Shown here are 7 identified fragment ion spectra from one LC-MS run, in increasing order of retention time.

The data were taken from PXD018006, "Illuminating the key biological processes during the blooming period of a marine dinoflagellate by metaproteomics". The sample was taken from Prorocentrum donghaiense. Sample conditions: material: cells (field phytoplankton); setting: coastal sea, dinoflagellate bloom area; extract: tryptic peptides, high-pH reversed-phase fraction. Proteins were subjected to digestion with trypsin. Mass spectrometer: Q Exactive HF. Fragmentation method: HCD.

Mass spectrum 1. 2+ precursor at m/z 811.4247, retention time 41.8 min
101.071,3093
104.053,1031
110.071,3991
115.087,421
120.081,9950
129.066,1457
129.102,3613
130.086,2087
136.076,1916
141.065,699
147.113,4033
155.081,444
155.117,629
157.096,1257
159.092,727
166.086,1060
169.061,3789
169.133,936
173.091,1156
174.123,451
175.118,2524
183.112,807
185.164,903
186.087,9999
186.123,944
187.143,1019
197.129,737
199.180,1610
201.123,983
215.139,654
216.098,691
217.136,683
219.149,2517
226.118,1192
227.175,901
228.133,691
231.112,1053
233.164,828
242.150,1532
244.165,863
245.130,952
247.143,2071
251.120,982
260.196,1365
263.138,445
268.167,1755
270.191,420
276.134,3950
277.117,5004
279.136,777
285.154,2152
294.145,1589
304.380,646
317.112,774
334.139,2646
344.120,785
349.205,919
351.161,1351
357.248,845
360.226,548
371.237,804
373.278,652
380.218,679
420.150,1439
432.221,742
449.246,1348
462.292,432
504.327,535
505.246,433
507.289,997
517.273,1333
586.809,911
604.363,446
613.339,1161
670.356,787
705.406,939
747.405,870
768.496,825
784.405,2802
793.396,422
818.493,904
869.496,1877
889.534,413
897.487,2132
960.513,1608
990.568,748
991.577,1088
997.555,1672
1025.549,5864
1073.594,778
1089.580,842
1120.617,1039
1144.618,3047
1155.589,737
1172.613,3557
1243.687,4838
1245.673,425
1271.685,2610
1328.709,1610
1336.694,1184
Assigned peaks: 166.086 is y1, 294.145 is y2, 351.161 is y3, 270.191 is b2, 371.237 is b3, 613.339 is b5, 670.356 is b6, 784.405 is b7, 897.487 is b8, 449.246 is b8(2+), 1025.549 is b9, 1172.613 is b10, 586.809 is b10(2+), 1271.685 is b11, 1328.709 is b12, 276.134 is y2-H2O, 277.117 is y2-NH3, 334.139 is y3-NH3, 432.221 is y4-H2O, 1155.589 is b10-NH3, 869.496 is a8, 997.555 is a9, 1144.618 is a10, 1243.687 is a11, 285.154 is int(GNL), 101.071 is immonium Q, 120.081 is immonium F
Putative IDs:
1. RLTNQGNLQFVGQF (prob. 0.99)
Modifications: none; Molecular formula: C72H112N22O21

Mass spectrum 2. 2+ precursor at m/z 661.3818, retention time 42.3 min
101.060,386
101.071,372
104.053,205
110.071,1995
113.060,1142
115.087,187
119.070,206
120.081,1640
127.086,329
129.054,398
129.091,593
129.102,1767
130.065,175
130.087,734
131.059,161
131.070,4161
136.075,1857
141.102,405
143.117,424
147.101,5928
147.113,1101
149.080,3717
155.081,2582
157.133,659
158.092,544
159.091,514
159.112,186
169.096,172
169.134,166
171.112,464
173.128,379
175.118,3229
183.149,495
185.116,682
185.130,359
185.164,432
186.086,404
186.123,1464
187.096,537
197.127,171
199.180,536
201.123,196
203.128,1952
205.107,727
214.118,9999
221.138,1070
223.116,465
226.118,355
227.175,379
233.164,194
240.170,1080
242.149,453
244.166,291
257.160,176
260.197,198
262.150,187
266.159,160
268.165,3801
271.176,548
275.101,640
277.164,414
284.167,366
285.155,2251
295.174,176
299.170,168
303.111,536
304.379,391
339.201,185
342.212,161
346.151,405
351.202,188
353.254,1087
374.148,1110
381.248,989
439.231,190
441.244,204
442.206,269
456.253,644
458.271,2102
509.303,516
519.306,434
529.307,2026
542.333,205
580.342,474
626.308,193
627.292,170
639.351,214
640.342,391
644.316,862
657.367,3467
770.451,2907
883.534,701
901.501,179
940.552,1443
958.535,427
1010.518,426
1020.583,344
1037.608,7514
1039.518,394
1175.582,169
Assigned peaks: 175.118 is y1, 262.150 is y2, 458.271 is y4, 529.307 is y5, 657.367 is y6, 770.451 is y7, 883.534 is y8, 940.552 is y9, 1037.608 is y10, 519.306 is y10(2+), 214.118 is b2, 285.155 is b3, 439.231 is b5, 158.092 is y1-NH3, 441.244 is y4-NH3, 639.351 is y6-H2O, 640.342 is y6-NH3, 1020.583 is y10-NH3, 186.123 is a2, 257.160 is a3, 226.118 is int(APG), 268.165 is int(PGL), 339.201 is int(LAPG), 381.248 is int(PGLI), 509.303 is int(PGLIQ), 580.342 is int(PGLIQA), 101.071 is immonium Q
Putative IDs:
1. (carb)-GLAPGLIQAPVSR (prob. 0.85)
Modifications: carbamylation on the N-terminus; Molecular formula: C58H100N18O17

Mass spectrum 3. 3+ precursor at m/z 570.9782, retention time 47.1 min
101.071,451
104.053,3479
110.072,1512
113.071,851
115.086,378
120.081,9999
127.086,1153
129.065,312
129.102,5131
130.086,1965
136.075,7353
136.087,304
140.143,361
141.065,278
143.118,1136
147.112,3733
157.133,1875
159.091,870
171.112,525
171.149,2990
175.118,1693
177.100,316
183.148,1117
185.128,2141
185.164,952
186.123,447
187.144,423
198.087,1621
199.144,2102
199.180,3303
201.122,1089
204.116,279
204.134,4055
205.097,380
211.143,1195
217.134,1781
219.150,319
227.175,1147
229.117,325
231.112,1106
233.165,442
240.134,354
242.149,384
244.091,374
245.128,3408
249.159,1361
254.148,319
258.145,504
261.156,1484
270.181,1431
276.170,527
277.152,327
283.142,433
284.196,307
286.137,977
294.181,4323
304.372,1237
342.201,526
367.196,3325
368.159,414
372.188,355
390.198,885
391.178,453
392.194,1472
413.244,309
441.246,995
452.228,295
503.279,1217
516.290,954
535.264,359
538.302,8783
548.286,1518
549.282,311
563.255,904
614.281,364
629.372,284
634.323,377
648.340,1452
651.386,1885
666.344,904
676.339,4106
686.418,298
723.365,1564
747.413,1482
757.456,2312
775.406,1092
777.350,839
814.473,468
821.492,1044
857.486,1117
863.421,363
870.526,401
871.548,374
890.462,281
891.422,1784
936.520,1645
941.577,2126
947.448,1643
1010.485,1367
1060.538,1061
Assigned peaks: 147.112 is y1, 294.181 is y2, 441.246 is y3, 538.302 is y4, 651.386 is y5, 821.492 is y7, 936.520 is y8, 277.152 is b2, 217.134 is b3(2+), 548.286 is b4, 676.339 is b5, 775.406 is b6, 947.448 is b8, 1060.538 is b9, 129.102 is y1-H2O, 130.086 is y1-NH3, 276.170 is y2-H2O, 249.159 is a2, 648.340 is a5, 747.413 is a6, 284.196 is int(GIL), 286.137 is int(N(deam)GI), 392.194 is int(PFF), 563.255 is int(YRDQ), 101.071 is immonium Q, 120.081 is immonium F, 136.075 is immonium Y
Putative IDs:
1. IYRDQVN(deam)GILPFFK (prob. 0.99)
Modifications: deamidation on N7; Molecular formula: C82H123N19O21

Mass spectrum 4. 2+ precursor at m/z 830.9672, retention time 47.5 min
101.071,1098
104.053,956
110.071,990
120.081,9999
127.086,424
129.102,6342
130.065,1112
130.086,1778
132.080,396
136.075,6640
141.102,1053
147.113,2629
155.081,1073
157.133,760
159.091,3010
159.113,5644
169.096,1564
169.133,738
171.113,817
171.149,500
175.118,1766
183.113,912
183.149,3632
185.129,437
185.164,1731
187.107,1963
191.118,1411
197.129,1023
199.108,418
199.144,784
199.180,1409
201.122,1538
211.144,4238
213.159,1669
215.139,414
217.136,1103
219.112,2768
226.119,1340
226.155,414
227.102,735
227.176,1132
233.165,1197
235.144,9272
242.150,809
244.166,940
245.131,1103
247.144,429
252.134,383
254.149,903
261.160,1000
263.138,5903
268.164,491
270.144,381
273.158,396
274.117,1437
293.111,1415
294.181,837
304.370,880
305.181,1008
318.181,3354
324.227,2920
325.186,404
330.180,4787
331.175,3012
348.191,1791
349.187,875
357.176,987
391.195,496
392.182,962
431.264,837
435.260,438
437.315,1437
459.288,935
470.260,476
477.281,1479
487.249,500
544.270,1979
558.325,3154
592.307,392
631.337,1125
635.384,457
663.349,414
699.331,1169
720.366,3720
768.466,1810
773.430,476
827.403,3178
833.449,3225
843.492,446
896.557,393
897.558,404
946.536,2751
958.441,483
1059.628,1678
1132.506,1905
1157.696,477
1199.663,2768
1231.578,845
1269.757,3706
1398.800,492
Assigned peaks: 147.113 is y1, 349.187 is y2, 477.281 is y3, 592.307 is y4, 663.349 is y5, 720.366 is y6, 833.449 is y7, 946.536 is y8, 1059.628 is y9, 1269.757 is y11, 635.384 is y11(2+), 1398.800 is y12, 263.138 is b2, 392.182 is b3, 129.102 is y1-H2O, 130.086 is y1-NH3, 331.175 is y2-H2O, 245.131 is b2-H2O, 235.144 is a2, 242.150 is int(LGA), 324.227 is int(PLL), 357.176 is int(LGAD), 437.315 is int(PLLL), 136.075 is immonium Y, 159.091 is immonium W
Putative IDs:
1. VYEPLLLLGADKW(ox)K (prob. 0.90)
Modifications: oxidation on W13; Molecular formula: C80H125N17O21

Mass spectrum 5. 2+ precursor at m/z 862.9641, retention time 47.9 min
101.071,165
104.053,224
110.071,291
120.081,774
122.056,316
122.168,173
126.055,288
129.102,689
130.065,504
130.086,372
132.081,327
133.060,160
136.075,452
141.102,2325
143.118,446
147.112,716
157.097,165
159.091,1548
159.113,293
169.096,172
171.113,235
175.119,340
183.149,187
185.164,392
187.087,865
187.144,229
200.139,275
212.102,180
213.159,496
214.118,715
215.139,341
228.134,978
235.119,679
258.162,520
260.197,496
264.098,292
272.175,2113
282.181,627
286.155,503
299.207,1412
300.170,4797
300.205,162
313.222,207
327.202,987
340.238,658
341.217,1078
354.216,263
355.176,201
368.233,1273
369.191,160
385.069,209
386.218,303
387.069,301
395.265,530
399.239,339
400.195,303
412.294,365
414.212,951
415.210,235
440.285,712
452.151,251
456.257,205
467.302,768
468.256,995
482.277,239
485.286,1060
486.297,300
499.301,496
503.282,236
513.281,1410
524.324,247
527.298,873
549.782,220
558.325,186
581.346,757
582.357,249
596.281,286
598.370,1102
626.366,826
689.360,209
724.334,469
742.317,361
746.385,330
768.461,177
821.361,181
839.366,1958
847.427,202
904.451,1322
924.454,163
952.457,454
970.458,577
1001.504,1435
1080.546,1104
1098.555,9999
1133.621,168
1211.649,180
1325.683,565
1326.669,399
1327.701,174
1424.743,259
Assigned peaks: 147.112 is y1, 260.197 is y2, 503.282 is y4, 689.360 is y5, 746.385 is y6, 847.427 is y7, 904.451 is y8, 1001.504 is y9, 1098.555 is y10, 549.782 is y10(2+), 1211.649 is y11, 1325.683 is y13, 1424.743 is y14, 300.170 is b2, 399.239 is b3, 456.257 is b4, 513.281 is b5, 626.366 is b6, 129.102 is y1-H2O, 130.086 is y1-NH3, 1080.546 is y10-H2O, 272.175 is a2, 485.286 is a5, 598.370 is a6, 143.118 is int(GI-CO), 157.097 is int(VG), 171.113 is int(GI), 214.118 is int(VGG), 228.134 is int(GGI), 286.155 is int(WV), 327.202 is int(VGGI), 400.195 is int(WVGG), 596.281 is int(PPGTGW), 101.071 is immonium Q, 159.091 is immonium W
Putative IDs:
1. LWVGGIPPGTGWQDLK via the M+1 peak (prob. 0.99)
Modifications: none; Molecular formula: C82H122N20O21

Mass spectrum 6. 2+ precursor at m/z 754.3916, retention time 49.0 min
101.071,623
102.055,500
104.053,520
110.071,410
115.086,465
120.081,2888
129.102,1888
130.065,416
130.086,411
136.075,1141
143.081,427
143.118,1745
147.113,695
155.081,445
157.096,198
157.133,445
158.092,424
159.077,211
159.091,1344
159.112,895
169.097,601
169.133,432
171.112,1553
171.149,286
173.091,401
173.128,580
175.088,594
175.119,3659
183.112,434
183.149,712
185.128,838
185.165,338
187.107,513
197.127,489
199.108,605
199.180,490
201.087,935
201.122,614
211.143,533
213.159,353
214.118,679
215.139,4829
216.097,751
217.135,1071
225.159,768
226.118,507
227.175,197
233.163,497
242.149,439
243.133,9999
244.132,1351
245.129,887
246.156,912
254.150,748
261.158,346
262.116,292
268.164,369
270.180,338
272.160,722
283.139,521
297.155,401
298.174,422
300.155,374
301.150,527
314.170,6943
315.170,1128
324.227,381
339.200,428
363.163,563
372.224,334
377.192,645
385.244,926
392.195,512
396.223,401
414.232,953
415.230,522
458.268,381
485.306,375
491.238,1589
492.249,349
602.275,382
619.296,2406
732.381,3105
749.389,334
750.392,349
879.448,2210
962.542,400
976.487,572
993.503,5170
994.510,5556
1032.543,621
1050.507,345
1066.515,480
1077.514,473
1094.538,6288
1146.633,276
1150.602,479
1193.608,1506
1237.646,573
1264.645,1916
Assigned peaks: 175.119 is y1, 246.156 is y2, 377.192 is y3, 491.238 is y4, 619.296 is y5, 732.381 is y6, 879.448 is y7, 1094.538 is y9, 1193.608 is y10, 1264.645 is y11, 243.133 is b2, 314.170 is b3, 158.092 is y1-NH3, 602.275 is y5-NH3, 1077.514 is y9-NH3, 215.139 is a2, 143.118 is int(AV-CO), 171.112 is int(AV), 173.091 is int(EA-CO), 173.128 is int(VT-CO), 183.112 is int(VT-H2O), 201.087 is int(EA), 201.122 is int(VT), 216.097 is int(TN), 233.163 is int(FL-CO), 242.149 is int(LQ), 254.150 is int(AVT-H2O), 261.158 is int(FL), 262.116 is int(NF), 272.160 is int(AVT), 300.155 is int(EAV), 363.163 is int(TNF), 101.071 is immonium Q, 102.055 is immonium E, 104.053 is immonium M, 120.081 is immonium F
Putative IDs:
1. LEAVTNFLQNMAR via the M+1 peak (prob. 0.99)
Modifications: none; Molecular formula: C65H107N19O20S

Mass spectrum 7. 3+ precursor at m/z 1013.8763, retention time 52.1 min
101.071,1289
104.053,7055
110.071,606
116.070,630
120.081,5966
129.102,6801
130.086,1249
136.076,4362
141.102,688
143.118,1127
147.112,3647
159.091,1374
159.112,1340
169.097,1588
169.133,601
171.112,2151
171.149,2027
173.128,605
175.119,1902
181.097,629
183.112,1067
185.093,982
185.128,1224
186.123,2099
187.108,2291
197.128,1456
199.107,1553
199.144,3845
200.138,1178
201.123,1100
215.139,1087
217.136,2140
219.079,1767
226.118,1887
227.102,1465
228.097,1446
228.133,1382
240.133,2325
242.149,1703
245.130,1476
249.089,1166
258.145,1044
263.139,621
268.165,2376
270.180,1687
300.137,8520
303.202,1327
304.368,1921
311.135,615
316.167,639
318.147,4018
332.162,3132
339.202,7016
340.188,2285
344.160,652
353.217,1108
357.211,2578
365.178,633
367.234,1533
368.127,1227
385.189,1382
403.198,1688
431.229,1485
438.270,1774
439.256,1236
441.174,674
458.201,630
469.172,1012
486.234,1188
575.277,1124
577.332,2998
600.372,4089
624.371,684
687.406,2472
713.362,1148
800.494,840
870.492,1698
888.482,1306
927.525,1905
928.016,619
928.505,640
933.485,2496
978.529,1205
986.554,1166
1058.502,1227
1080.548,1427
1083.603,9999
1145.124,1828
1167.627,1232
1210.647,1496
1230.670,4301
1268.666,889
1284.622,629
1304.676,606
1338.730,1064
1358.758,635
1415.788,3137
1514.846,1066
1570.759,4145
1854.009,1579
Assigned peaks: 147.112 is y1, 303.202 is y3, 600.372 is y6, 687.406 is y7, 800.494 is y8, 986.554 is y10, 1083.603 is y11, 1230.670 is y12, 1358.758 is y13, 1415.788 is y14, 1514.846 is y15, 1854.009 is y18, 927.525 is y18(2+), 1268.666 is y24(2+), 187.108 is b2, 318.147 is b3, 431.229 is b4, 129.102 is y1-H2O, 130.086 is y1-NH3, 870.492 is y17-NH3(2+), 169.097 is b2-H2O, 300.137 is b3-H2O, 159.112 is a2, 240.133 is int(SLG-H2O), 258.145 is int(SLG), 270.180 is int(LVG), 316.167 is int(MLA), 332.162 is int(SML), 340.188 is int(PEL), 357.211 is int(SLGV), 368.127 is int(M(ox)GY), 403.198 is int(SMLA), 439.256 is int(PELV), 469.172 is int(TM(ox)GY), 624.371 is int(PELVGK), 104.053 is immonium M, 120.081 is immonium F, 136.076 is immonium Y
Putative IDs:
1. VSMLATM(ox)GYITPELVGKFPGEISPSLGVK via the M+2 peak (prob. 0.99)
Modifications: oxidation on M7; Molecular formula: C138H225N31O41S2